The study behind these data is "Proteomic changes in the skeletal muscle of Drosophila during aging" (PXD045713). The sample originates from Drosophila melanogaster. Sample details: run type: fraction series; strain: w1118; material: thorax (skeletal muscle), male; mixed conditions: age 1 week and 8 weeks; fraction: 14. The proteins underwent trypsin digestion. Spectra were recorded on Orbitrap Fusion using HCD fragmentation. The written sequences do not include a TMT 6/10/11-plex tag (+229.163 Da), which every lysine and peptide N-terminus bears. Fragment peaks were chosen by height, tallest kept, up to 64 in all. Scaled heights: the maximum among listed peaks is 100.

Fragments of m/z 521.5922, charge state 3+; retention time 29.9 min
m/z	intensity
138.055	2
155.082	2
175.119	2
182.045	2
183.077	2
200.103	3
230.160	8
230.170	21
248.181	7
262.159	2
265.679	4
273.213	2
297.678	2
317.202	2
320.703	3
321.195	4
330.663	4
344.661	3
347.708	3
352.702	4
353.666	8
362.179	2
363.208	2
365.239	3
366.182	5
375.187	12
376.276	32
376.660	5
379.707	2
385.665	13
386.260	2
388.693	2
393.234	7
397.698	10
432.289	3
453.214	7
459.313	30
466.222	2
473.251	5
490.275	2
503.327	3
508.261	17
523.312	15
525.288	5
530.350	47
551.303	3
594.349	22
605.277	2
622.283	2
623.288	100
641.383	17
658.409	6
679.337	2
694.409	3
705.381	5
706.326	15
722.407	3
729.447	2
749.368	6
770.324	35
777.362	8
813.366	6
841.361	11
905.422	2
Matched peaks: [(376.276, "y1 +K"), (523.312, "y2 +M(ox)"), (262.159, "y2(2+)"), (594.349, "y3 +A"), (297.678, "y3(2+)"), (722.407, "y4 +Q"), (393.234, "b1 +Y"), (508.261, "b2 +D"), (623.288, "b3 +D"), (770.324, "b4 +M(ox)"), (841.361, "b5 +A"), (459.313, "y2-CH4SO"), (230.160, "y2-CH4SO(2+)"), (530.350, "y3-CH4SO"), (265.679, "y3-CH4SO(2+)"), (658.409, "y4-CH4SO"), (705.381, "y4-NH3"), (729.447, "y5-CH4SO"), (605.277, "b3-H2O"), (706.326, "b4-CH4SO"), (777.362, "b5-CH4SO"), (905.422, "b6-CH4SO"), (365.239, "a1"), (813.366, "a5"), (200.103, "AQ internal"), (230.170, "tag ion")]
Best candidate: YDDM(ox)AQAM(ox)K (very strong, 99%)
Elemental formula: C60[13C]8H109N13[15N]2O22S2; Intensity explained: 72%; Backbone bonds with an ion: 8 of 8; Source protein: 14-3-3 protein zeta (14-3-3zeta, P29310); Location: 22-30; Observed mass: 1561.755 Da; Residues whose order the peaks leave open: none